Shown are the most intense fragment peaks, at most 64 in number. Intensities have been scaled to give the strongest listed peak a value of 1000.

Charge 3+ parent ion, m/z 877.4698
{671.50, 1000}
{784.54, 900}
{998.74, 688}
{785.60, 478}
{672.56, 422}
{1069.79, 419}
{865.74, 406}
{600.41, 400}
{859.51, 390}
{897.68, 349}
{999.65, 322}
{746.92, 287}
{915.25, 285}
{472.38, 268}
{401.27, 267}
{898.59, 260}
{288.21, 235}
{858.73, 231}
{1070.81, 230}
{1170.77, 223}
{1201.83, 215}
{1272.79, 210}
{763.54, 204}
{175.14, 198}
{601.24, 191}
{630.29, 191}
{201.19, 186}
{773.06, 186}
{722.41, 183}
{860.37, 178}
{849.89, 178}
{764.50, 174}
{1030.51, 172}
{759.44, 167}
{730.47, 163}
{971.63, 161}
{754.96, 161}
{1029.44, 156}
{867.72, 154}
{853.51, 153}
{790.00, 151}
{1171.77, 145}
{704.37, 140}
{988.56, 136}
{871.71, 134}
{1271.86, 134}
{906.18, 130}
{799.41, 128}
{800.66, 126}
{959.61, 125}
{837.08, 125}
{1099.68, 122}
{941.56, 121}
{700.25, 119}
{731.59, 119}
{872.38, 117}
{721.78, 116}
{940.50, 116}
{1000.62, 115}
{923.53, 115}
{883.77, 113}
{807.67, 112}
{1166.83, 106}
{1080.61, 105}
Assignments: 175.14 (y1), 201.19 (a2 or y3++), 288.21 (y2), 401.27 (b4 or y3), 472.38 (y4), 600.41 (y5), 601.24 (y5 13C), 630.29 (b6 or b13++), 671.50 (y6), 672.56 (y6 13C), 784.54 (y7), 785.60 (y7 13C), 837.08 (y17++), 859.51 (b8), 860.37 (b8 13C), 867.72 (b18++), 871.71 (precursor-H2O+++), 897.68 (y8), 915.25 (b19-H2O++), 940.50 (b9-H2O), 941.56 (b9-NH3), 971.63 (b20-H2O++), 998.74 (y9), 999.65 (y9 13C), 1029.44 (b10), 1069.79 (y10), 1070.81 (y10 13C), 1170.77 (y11), 1171.77 (y11 13C), 1201.83 (y24++), 1271.86 (y12)
Assignment: EVATKTNDVAGDGTTTATLLAQAIIR, almost certain
Modified residues: none; Calculated mass: 2629.3923 Da; Error: -1.8 ppm; Matched intensity: 64%; Cleavages seen: 15 of 25; Order not fixed by the main ion series: E1-V2, A3-D8, G11-T14, A23-I24

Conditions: Cell pellets lysed in SDS/DTT buffer at 60 °C, TCA/acetone precipitation, filter-aided sample preparation with Trypsin/LysC digestion; 2D-LC-MS/MS, label-free, on an Orbitrap instrument. Recorded for this sample: organism: Ruminiclostridium cellulolyticum + Desulfovibrio vulgaris + Methanospirillum hungatei + Methanosaeta concilii; strain: H10 + Hildenborough + JF-1 + GP6; material: cells (quad-culture cell pellet); medium: modified VM medium with 10 g/L cellulose. The proteins had been digested by trypsin. The peptide ions were fragmented by HCD; the mass spectrometer was LTQ Orbitrap Elite. Low-resolution MS/MS; allow 0.5 m/z on fragment masses.